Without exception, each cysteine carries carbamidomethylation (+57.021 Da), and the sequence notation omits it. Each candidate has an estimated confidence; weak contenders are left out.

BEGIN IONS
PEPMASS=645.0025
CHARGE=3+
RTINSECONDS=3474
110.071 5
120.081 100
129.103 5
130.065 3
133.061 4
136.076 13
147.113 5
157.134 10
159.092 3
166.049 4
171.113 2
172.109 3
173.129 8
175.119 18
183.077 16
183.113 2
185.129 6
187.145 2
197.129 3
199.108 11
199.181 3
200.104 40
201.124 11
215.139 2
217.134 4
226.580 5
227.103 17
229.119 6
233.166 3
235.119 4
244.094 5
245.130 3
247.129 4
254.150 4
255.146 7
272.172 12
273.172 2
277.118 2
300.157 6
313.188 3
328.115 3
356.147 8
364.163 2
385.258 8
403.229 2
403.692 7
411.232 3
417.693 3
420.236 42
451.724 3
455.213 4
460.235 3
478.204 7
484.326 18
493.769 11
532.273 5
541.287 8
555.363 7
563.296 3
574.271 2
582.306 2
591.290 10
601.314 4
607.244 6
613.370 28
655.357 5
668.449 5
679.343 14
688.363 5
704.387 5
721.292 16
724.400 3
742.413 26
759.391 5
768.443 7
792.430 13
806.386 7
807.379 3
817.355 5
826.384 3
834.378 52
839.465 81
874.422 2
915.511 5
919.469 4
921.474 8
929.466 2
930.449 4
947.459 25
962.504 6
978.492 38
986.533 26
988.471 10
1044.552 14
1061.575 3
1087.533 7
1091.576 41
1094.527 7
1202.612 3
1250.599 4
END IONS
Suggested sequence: DQPHENLIFPEEVLPR
Chance of being right: 99%
Calculated mass: 1931.9741 Da | Bond coverage: 13 of 15 | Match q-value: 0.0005 | Species: Arabidopsis thaliana | Precursor neutral mass: 1931.986 Da
Assigned peaks:
175.119 y1+
272.172 y2+
385.258 y3+
484.326 y4+
613.370 y5+
742.413 y6+
839.465 y7+
420.236 y7++
986.533 y8+
493.769 y8++
244.094 b2+
478.204 b4+
607.244 b5+
721.292 b6+
834.378 b7+
417.693 b7++
947.459 b8+
1094.527 b9+
255.146 y2-NH3+
724.400 y6-H2O+
411.232 y7-H2O++
655.357 y11-NH3++
817.355 b7-NH3+
806.386 a7+
919.469 a8+
199.108 internal PE-CO
201.124 internal EV-CO
217.134 internal FP-CO
227.103 internal PE
229.119 internal EV
235.119 internal PH
245.130 internal FP
356.147 internal PEE
364.163 internal PHE
455.213 internal PEEV
591.290 internal PHENL
110.071 Imm-H
120.081 Imm-F

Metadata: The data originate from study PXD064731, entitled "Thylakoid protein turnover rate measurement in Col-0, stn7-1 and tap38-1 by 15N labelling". This one is from Arabidopsis thaliana. Experimental condition: strain: Col-0; genotype: wild type; treatment: 15N metabolic labelling. The proteins underwent trypsin digestion. The fragmentation method was HCD, and the measurements were made on Orbitrap Exploris 240.